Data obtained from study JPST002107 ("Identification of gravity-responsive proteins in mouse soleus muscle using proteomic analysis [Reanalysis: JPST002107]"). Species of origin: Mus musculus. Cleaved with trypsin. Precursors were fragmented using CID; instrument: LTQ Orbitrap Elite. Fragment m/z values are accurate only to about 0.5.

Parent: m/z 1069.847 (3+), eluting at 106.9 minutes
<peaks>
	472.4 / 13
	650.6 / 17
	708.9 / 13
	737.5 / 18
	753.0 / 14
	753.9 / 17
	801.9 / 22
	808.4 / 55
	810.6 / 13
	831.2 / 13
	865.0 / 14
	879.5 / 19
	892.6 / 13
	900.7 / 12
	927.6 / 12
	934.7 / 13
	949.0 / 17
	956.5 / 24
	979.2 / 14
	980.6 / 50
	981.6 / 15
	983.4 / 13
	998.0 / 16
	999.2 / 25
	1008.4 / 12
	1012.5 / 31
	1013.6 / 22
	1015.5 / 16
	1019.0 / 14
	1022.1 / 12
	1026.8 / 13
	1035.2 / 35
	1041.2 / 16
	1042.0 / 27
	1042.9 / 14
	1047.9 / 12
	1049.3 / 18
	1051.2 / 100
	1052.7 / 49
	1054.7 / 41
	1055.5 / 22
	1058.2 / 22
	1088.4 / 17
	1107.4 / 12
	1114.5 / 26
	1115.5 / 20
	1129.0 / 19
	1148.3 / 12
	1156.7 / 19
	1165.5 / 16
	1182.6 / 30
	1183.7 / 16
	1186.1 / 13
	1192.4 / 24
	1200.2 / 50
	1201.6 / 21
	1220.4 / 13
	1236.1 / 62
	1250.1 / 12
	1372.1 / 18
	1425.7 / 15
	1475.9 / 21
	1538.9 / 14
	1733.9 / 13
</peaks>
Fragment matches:
- 737.5: y7
- 808.4: y8
- 879.5: y9
- 980.6: y10
- 1182.6: y12
- 1425.7: y14
- 753.9: b12 2+
- 949.0: b15 2+
- 1114.5: b18 2+
- 1236.1: b21 2+
- 956.5: y18-H2O 2+
- 927.6: b7-H2O
- 981.6: y10 13C
- 1183.7: y12 13C
Call: DIKEK[Carboxymethyl]LC[Carbamidomethyl]YVALDFENEMATAASSSSLEK
Assignment confidence: long shot, 15%
Could also be: DIK[Carboxymethyl]EKLC[Carbamidomethyl]YVALDFENEMATAASSSSLEK (long shot, 15%); anything else (likely, 70%)